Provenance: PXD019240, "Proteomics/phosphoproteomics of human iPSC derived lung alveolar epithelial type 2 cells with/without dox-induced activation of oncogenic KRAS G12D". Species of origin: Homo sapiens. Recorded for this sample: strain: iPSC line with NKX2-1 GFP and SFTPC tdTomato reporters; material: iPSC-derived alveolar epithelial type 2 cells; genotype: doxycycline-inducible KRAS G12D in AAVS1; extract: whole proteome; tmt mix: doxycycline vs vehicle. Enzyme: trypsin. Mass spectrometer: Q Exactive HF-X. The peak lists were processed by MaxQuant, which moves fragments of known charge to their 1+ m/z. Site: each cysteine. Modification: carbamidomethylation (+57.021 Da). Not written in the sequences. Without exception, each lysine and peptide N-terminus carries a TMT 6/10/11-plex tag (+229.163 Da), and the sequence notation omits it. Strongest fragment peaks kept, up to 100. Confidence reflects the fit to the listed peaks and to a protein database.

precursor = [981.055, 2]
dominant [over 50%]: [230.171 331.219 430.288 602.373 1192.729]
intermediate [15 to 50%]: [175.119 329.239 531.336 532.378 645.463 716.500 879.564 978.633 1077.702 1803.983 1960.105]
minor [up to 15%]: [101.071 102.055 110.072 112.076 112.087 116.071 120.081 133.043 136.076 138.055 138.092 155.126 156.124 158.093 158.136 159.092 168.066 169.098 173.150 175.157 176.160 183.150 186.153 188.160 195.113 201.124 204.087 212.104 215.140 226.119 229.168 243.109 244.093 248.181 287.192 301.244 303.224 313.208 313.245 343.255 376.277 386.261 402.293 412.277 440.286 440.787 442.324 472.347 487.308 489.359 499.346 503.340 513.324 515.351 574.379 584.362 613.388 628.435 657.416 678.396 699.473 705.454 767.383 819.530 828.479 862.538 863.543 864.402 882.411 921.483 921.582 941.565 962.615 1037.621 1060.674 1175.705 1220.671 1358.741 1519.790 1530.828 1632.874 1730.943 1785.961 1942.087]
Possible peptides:
1. VIGNQSLVNELAFTAR (fairly confident)
PTMs: only the fixed ones
Elemental formula: C84[13C]4H146N23[15N]O26
Theoretical neutral mass: 1960.0945 Da
Bond coverage: 10 of 15
Taxon: Homo sapiens
Residues the ladder does not order: N9-E10, L11-A15
Ions assigned: imm(Q) (101.07); imm(E) (102.06); imm(R-NH3) (112.09); imm(F) (120.08); y1-NH3 (158.09); y1 (175.12); tag ion (230.17); a1 (301.24); b1 (329.24); b2 (442.32); b3 (499.35); b4 (613.39); y6 (678.40); b6 (828.48); y8 (921.48); b7 (941.57); y11 (1220.67); y14 (1519.79); y15 (1632.87)